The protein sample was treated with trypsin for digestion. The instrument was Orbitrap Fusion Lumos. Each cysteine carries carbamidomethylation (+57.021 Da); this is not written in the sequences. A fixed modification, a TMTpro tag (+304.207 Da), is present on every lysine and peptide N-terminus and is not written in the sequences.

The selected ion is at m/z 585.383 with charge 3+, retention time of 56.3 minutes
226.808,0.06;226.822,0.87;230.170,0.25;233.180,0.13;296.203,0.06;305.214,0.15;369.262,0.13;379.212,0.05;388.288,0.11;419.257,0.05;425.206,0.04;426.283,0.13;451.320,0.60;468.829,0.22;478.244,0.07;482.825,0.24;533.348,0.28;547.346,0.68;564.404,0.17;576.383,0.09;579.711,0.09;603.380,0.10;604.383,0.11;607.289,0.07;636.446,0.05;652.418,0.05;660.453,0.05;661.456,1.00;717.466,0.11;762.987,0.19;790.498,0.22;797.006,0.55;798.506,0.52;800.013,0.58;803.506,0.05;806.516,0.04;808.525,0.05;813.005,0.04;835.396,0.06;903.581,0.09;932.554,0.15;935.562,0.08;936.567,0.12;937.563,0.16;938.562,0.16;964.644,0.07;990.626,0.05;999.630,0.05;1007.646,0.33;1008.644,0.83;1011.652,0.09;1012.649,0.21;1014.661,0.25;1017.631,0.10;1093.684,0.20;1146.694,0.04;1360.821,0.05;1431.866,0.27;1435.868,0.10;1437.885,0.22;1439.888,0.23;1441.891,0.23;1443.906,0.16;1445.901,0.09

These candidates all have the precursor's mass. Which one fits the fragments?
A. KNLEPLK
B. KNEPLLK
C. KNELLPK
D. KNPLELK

(A)
Matched ions (b and y): 13 for A, 7 for B, 9 for C and 8 for D.

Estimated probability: 90%
Competing matches: KNIEPLK, probability 10%
Marked peaks under the best match: 451.320 y1; 564.404 y2; 661.456 y3; 790.498 y4; 903.581 y5; 1017.631 y6; 369.262 b1²⁺; 426.283 b2²⁺; 964.644 b3; 482.825 b3²⁺; 1093.684 b4; 547.346 b4²⁺; 652.418 b6²⁺; 579.711 p-NH3³⁺; 305.214 cleaved tag